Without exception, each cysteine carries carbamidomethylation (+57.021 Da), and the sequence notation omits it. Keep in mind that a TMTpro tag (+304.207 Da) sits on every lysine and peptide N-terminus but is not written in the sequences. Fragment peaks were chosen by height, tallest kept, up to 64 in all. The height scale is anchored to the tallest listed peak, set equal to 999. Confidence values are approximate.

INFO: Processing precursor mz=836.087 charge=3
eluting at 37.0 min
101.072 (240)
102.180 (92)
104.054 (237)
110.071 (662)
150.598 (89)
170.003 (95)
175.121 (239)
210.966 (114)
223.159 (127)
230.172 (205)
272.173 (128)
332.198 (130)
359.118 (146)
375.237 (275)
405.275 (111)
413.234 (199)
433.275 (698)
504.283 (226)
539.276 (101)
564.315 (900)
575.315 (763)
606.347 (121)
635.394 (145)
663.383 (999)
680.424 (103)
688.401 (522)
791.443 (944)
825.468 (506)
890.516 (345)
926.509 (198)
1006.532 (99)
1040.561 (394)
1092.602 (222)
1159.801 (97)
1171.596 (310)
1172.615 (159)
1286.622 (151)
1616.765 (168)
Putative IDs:
1) QMVQVSDQDMNTHLAEISR (near certain)
Elemental formula: C97[13C]7H173N29[15N]2O36S2
Theoretical neutral mass: 2505.2276 Da
Explained intensity: 82%
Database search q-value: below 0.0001
Observed mass: 2505.239 Da
Matched peaks: [(101.072, "imm. Q"), (104.054, "imm. M"), (110.071, "imm. H"), (175.121, "y1"), (375.237, "y3"), (405.275, "a1"), (413.234, "y7^2"), (433.275, "b1"), (504.283, "y4"), (564.315, "b2"), (575.315, "y5"), (635.394, "a3"), (663.383, "b3"), (688.401, "y6"), (791.443, "b4"), (825.468, "y7"), (890.516, "b5"), (926.509, "y8"), (1040.561, "y9"), (1171.596, "y10"), (1286.622, "y11"), (1616.765, "y14")]

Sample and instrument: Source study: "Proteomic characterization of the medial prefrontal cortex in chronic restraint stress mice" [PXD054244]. Source species: Mus musculus. Experimental condition: material: medial prefrontal cortex. The enzyme used for digestion was trypsin. Instrument of acquisition: Orbitrap Fusion Lumos.